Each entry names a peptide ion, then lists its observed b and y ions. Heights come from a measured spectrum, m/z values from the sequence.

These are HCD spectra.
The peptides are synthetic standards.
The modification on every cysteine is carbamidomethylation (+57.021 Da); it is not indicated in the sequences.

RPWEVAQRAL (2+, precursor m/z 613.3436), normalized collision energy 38
```
• 1069.5789 — 100 (y(9))
• 739.3886 — 51 (b(6))
• 512.2778 — 47 (b(8)++)
• 972.5261 — 46 (y(8))
• 668.3515 — 45 (b(5))
• 786.4468 — 44 (y(7))
• 569.2831 — 42 (b(4))
• 867.4471 — 42 (b(7))
• 657.4042 — 39 (y(6))
• 547.7963 — 21 (b(9)++)
• 558.3358 — 19 (y(5))
• 132.1019 — 16 (y(1))
• 203.1390 — 14 (y(2))
• 254.1611 — 10 (b(2))
• 359.2401 — 8 (y(3))
• 535.2931 — 8 (y(9)++)
• 487.2987 — 7 (y(4))
• 440.2405 — 6 (b(3))
• 334.6794 — 3 (b(5)++)
• 370.1979 — 3 (b(6)++)
```

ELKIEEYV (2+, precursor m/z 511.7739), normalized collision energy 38
```
• 118.0863 — 100 (y(1))
• 281.1496 — 40 (y(2))
• 243.1339 — 22 (b(2))
• 742.3981 — 21 (b(6))
• 371.2289 — 19 (b(3))
• 484.3130 — 17 (b(4))
• 613.3555 — 13 (b(5))
• 780.4138 — 5 (y(6))
```

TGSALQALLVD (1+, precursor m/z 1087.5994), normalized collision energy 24
```
• 855.4935 — 100 (b(9))
• 954.5618 — 87 (b(10))
• 742.4094 — 73 (b(8))
• 629.3253 — 32 (b(7))
• 558.2882 — 16 (b(6))
• 658.3770 — 8 (y(6))
• 430.2296 — 6 (b(5))
• 317.1456 — 2 (b(4))
• 530.3184 — 2 (y(5))
• 771.4611 — 2 (y(7))
```

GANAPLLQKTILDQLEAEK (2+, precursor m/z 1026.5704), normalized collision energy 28
```
• 870.0011 — 100 (y(15)++)
• 347.1925 — 65 (y(3))
• 717.3777 — 58 (y(6))
• 243.1088 — 47 (b(3))
• 314.1459 — 46 (b(4))
• 1159.6205 — 46 (y(10))
• 945.4888 — 42 (y(8))
• 1287.7155 — 39 (y(11))
• 476.2351 — 36 (y(4))
• 637.3668 — 35 (b(7))
• 832.4047 — 33 (y(7))
• 905.5197 — 32 (y(16)++)
• 1415.7740 — 31 (y(12))
• 765.4254 — 28 (b(8))
• 1335.7631 — 24 (b(13))
• 1107.6521 — 23 (b(11))
• 962.5411 — 22 (y(17)++)
• 1058.5729 — 21 (y(9))
• 994.5680 — 20 (b(10))
• 147.1128 — 19 (y(1))
• 276.1554 — 19 (y(2))
• 524.2827 — 10 (b(6))
• 1528.8582 — 9 (y(13))
• 1738.9949 — 8 (y(15))
• 411.1987 — 7 (b(5))
• 764.9327 — 7 (y(13)++)
• 1463.8217 — 7 (b(14))
• 953.5176 — 6 (b(18)++)
```

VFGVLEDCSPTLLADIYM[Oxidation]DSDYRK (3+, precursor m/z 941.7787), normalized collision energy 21
```
• 1211.0510 — 100 (y(20)++)
• 1154.5090 — 76 (y(19)++)
• 1089.9878 — 45 (y(18)++)
• 403.2340 — 32 (b(4))
• 304.1656 — 31 (b(3))
• 1289.0959 — 28 (y(22)++)
• 1032.4742 — 24 (y(17)++)
• 247.1441 — 19 (b(2))
• 516.3181 — 17 (b(5))
• 952.4589 — 15 (y(16)++)
• 645.3607 — 9 (b(6))
• 908.9429 — 8 (y(15)++)
• 1260.5853 — 6 (y(21)++)
• 760.3876 — 5 (b(7))
• 466.2773 — 3 (y(3))
• 661.2901 — 3 (y(10)++)
• 668.3362 — 3 (y(5))
• 1007.4503 — 3 (b(9))
• 603.7766 — 1 (y(9)++)
• 696.8087 — 1 (y(11)++)
• 753.3506 — 1 (y(12)++)
• 1093.4619 — 1 (y(8))
• 1206.5459 — 1 (y(9))
• 1321.5729 — 1 (y(10))
```

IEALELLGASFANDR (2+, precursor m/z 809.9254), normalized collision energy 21
```
• 837.3849 — 100 (y(8))
• 950.4690 — 37 (y(9))
• 669.3818 — 36 (b(6))
• 782.4658 — 29 (b(7))
• 709.3264 — 24 (y(6))
• 1063.5531 — 21 (y(10))
• 780.3635 — 19 (y(7))
• 556.2977 — 18 (b(5))
• 1192.5957 — 16 (y(11))
• 314.1711 — 14 (b(3))
• 622.2944 — 12 (y(5))
• 910.5244 — 10 (b(9))
• 427.2551 — 9 (b(4))
• 839.4873 — 9 (b(8))
• 243.1339 — 7 (b(2))
• 475.2259 — 7 (y(4))
• 1376.7168 — 6 (y(13))
• 404.1888 — 5 (y(3))
• 997.5565 — 5 (b(10))
• 1305.6797 — 4 (y(12))
• 688.8621 — 3 (y(13)++)
• 175.1190 — 2 (y(1))
• 290.1459 — 2 (y(2))
• 1215.6620 — 2 (b(12))
```

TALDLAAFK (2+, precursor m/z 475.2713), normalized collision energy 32
```
• 777.4505 — 100 (y(7))
• 173.0921 — 92 (b(2))
• 664.3665 — 70 (y(6))
• 549.3395 — 40 (y(5))
• 294.1812 — 38 (y(2))
• 365.2183 — 30 (y(3))
• 436.2554 — 26 (y(4))
• 848.4876 — 20 (y(8))
• 147.1128 — 16 (y(1))
• 401.2031 — 4 (b(4))
• 286.1761 — 3 (b(3))
• 389.2289 — 3 (y(7)++)
```

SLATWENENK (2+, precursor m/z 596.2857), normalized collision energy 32
```
• 201.1234 — 100 (b(2))
• 991.4479 — 88 (y(8))
• 920.4108 — 61 (y(7))
• 819.3632 — 55 (y(6))
• 633.2839 — 36 (y(5))
• 504.2412 — 27 (y(4))
• 272.1605 — 26 (b(3))
• 261.1557 — 19 (y(2))
• 410.1852 — 8 (y(6)++)
• 373.2082 — 7 (b(4))
• 147.1128 — 6 (y(1))
• 390.1983 — 5 (y(3))
• 460.7090 — 4 (y(7)++)
• 931.4156 — 1 (b(8))
```

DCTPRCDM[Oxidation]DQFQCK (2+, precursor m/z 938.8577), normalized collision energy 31
```
• 307.1435 — 100 (y(2))
• 881.3442 — 81 (y(13)++)
• 710.3290 — 50 (y(5))
• 1167.3864 — 44 (b(9))
• 1442.5133 — 30 (b(11))
• 582.2704 — 29 (y(4))
• 750.8051 — 26 (y(11)++)
• 905.3240 — 24 (b(7))
• 1570.5719 — 22 (b(12))
• 435.2020 — 21 (y(3))
• 648.2261 — 18 (b(10)++)
• 1295.4449 — 18 (b(10))
• 972.3914 — 17 (y(7))
• 721.7603 — 16 (b(11)++)
• 276.0649 — 15 (b(2))
• 1052.3594 — 8 (b(8))
• 147.1128 — 7 (y(1))
• 801.3289 — 7 (y(12)++)
• 377.1125 — 6 (b(3))
• 630.2664 — 6 (b(5))
• 1500.6028 — 6 (y(11))
```

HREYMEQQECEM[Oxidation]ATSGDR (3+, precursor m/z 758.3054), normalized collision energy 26
```
• 616.2617 — 100 (b(9)++)
• 551.7404 — 88 (b(8)++)
• 696.2770 — 50 (b(10)++)
• 760.7983 — 50 (b(11)++)
• 834.3160 — 50 (b(12)++)
• 1042.3928 — 50 (y(9))
• 434.1994 — 38 (y(4))
• 487.7111 — 38 (b(7)++)
• 535.2471 — 38 (y(5))
• 606.2842 — 38 (y(6))
• 869.8345 — 38 (b(13)++)
• 882.3622 — 38 (y(8))
• 347.1674 — 25 (y(3))
• 423.6818 — 25 (b(6)++)
• 521.7001 — 25 (y(9)++)
• 846.3563 — 25 (b(6))
• 974.4149 — 25 (b(7))
• 1171.4354 — 25 (y(10))
• 175.1190 — 12 (y(1))
• 650.2506 — 12 (y(11)++)
• 717.3137 — 12 (b(5))
• 920.3584 — 12 (b(14)++)
```

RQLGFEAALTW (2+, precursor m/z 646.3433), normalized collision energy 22
```
• 986.5418 — 100 (b(9))
• 306.1448 — 90 (y(2))
• 544.2984 — 71 (b(10)++)
• 1087.5895 — 49 (b(10))
• 205.0972 — 45 (y(1))
• 873.4577 — 41 (b(8))
• 493.7745 — 32 (b(9)++)
• 437.2325 — 26 (b(8)++)
• 802.4206 — 10 (b(7))
• 419.2289 — 7 (y(3))
• 731.3835 — 6 (b(6))
• 401.7140 — 5 (b(7)++)
• 602.3409 — 4 (b(5))
• 490.2660 — 3 (y(4))
• 398.2510 — 2 (b(3))
• 561.3031 — 2 (y(5))
• 690.3457 — 2 (y(6))
```

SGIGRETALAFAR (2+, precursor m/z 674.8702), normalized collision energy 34
```
• 175.1190 — 100 (y(1))
• 956.5160 — 44 (b(10))
• 878.4730 — 38 (y(8))
• 749.4304 — 36 (y(7))
• 648.3828 — 24 (y(6))
• 464.2616 — 21 (y(4))
• 885.4789 — 20 (b(9))
• 1174.6215 — 20 (b(12))
• 471.2674 — 18 (b(5))
• 1103.5844 — 18 (b(11))
• 772.3948 — 17 (b(8))
• 577.3456 — 15 (y(5))
• 246.1561 — 14 (y(2))
• 393.2245 — 14 (y(3))
• 478.7616 — 11 (b(10)++)
• 258.1448 — 10 (b(3))
• 443.2431 — 9 (b(9)++)
• 546.3015 — 8 (y(10)++)
• 386.7010 — 7 (b(8)++)
• 600.3100 — 7 (b(6))
• 315.1663 — 6 (b(4))
• 602.8435 — 6 (y(11)++)
• 145.0608 — 4 (b(2))
• 631.3542 — 4 (y(12)++)
• 701.3577 — 4 (b(7))
• 517.7907 — 3 (y(9)++)
• 552.2958 — 3 (b(11)++)
• 587.8144 — 2 (b(12)++)
```